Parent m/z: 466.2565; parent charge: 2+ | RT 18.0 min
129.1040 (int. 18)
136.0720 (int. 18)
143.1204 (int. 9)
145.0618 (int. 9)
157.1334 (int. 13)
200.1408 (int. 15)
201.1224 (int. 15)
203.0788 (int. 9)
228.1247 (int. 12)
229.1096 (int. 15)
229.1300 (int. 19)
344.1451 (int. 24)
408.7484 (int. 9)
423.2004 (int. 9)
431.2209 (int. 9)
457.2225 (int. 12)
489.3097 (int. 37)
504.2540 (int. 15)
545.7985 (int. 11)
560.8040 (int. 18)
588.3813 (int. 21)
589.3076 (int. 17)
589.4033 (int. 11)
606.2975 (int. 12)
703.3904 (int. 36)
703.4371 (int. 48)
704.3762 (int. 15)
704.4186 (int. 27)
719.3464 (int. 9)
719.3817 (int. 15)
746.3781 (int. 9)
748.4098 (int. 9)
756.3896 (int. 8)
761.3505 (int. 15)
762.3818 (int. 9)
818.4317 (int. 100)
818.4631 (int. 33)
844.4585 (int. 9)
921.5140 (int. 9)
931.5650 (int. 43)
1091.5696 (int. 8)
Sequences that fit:
  IDDVVSGVK (prob. 0.95)
Mods: none | Theoretical neutral mass: 930.5022 Da | Precursor mass error: -4.0 ppm | Matched intensity: 33% | Precursor neutral mass: 930.498 Da | Order taken from the database: V5-K9
Marked peaks:
  489.3097 y5
  588.3813 y6
  703.3904 y7
  818.4317 y8
  344.1451 b3
  129.1040 y1-H2O
  201.1224 a2

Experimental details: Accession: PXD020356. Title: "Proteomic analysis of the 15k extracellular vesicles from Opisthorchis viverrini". The specimen is from Opisthorchis viverrini. Digest: trypsin. Measured on TripleTOF 6600.